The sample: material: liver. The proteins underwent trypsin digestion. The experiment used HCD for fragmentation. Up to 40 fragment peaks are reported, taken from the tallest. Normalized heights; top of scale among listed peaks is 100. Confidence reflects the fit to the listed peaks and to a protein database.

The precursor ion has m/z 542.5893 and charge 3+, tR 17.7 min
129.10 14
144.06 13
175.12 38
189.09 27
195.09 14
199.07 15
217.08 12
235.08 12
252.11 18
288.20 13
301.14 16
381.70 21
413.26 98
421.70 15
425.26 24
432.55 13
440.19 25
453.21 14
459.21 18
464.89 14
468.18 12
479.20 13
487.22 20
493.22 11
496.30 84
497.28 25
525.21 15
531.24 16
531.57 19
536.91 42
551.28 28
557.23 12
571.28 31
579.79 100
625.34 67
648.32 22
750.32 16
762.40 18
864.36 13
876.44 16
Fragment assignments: 175.12 -> y1 +R | 288.20 -> y2 +L | 425.26 -> y3 +H | 496.30 -> y4 +A | 625.34 -> y5 +E | 762.40 -> y6 +H | 381.70 -> y6²⁺ | 876.44 -> y7 +N | 551.28 -> y9²⁺ +PQ | 579.79 -> y10²⁺ +G | 648.32 -> y11²⁺ +H | 432.55 -> y11³⁺ | 217.08 -> b2 +DT | 468.18 -> b4 +NH | 525.21 -> b5 +G | 750.32 -> b7 +PQ | 864.36 -> b8 +N | 571.28 -> y10-NH3²⁺ | 199.07 -> b2-H2O | 189.09 -> a2 | 440.19 -> a4 | 536.91 -> prec-NH3³⁺ | 195.09 -> internal HG | 252.11 -> internal NH
Assignment: DTNHGPQNHEAHLR [99%]
Mods: none
Calculated monoisotopic mass: 1624.7455 Da
Intensity explained: 67%
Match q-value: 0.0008